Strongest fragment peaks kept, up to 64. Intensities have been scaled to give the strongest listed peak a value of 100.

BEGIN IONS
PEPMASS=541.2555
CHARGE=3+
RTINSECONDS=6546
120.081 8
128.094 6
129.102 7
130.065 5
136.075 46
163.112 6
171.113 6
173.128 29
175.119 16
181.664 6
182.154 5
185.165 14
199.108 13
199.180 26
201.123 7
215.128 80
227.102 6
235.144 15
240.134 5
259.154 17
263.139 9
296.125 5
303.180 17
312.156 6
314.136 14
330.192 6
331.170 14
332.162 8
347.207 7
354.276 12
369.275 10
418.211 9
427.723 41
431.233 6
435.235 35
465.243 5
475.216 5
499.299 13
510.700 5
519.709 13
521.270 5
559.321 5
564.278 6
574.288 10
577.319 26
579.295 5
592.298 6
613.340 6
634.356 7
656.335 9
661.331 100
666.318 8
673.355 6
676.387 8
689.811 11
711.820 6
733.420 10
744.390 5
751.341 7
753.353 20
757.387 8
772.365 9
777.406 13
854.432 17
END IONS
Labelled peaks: 129.102: y1-18, 136.075: immonium Y, 173.128: a2, 201.123: b2, 312.156: b3-17, 465.243: y4, 579.295: y5, 666.318: y6, 753.353: y7
Best hit: ISQVDYYSSNAGW(kyn)K [35%]
Neutral mass: 1620.745 Da

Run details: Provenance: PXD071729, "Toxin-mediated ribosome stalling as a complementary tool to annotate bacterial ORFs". The specimen is from Mycobacterium tuberculosis H37Rv. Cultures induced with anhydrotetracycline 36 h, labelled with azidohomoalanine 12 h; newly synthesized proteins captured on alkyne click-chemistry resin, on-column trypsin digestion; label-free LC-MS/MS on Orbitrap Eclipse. Cleaved with trypsin. Instrument used: Orbitrap Eclipse.